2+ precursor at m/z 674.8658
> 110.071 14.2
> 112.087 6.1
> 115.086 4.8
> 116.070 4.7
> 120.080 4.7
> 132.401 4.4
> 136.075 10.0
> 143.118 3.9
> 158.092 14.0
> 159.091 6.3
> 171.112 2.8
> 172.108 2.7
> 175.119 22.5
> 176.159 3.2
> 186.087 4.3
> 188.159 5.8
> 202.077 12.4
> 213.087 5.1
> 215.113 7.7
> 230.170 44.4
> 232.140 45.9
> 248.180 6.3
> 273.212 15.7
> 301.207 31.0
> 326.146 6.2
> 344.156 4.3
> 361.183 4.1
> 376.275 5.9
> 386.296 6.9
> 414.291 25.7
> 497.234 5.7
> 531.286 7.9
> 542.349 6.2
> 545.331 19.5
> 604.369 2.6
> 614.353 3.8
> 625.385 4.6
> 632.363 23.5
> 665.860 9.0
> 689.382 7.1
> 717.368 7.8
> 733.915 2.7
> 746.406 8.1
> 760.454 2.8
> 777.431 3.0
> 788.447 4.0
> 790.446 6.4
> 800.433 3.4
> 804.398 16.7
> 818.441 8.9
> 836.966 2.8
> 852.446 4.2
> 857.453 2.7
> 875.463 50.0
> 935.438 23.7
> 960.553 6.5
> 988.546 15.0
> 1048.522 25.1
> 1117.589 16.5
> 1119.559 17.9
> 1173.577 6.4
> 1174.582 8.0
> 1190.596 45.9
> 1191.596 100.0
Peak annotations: 112.087: R-NH3 immonium, 143.118: GI-CO internal, 158.092: y_1-NH3, 159.091: W immonium, 171.112: GI internal, 175.119: y_1, 215.113: y_2-NH3, 230.170: whole tag, 232.140: y_2, 273.212: a_1, 301.207: b_1, 344.156: y_3-NH3, 361.183: y_3, 386.296: a_2, 414.291: b_2, 531.286: y_5, 545.331: b_3, 604.369: a_4, 614.353: b_4-H2O, 632.363: b_4, 665.860: parent-H2O++, 717.368: y_6, 790.446: a_5, 800.433: b_5-H2O, 804.398: y_7, 818.441: b_5, 857.453: b_6-H2O, 875.463: b_6, 935.438: y_8, 960.553: a_7, 988.546: b_7, 1048.522: y_9, 1117.589: b_8
Ranked matches:
#1 [TMT6plex]-ALMSWGIEGR (prob. 0.99)
Chemical formula: C57[13C]4H98N15[15N]O16S
Mass error: -0.1 ppm
Share of listed intensity explained: 60%
Bond coverage: 9 of 9
Measured neutral mass: 1347.717 Da

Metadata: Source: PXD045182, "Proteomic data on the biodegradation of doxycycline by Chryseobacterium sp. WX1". The origin of the sample is Chryseobacterium sp. P567. Sample details: strain: WX1; material: cells; time: 24 h; medium: doxycycline degradation medium. Proteolysis was carried out with trypsin. For these measurements the instrument was Orbitrap Exploris 480 and fragmentation was done by HCD.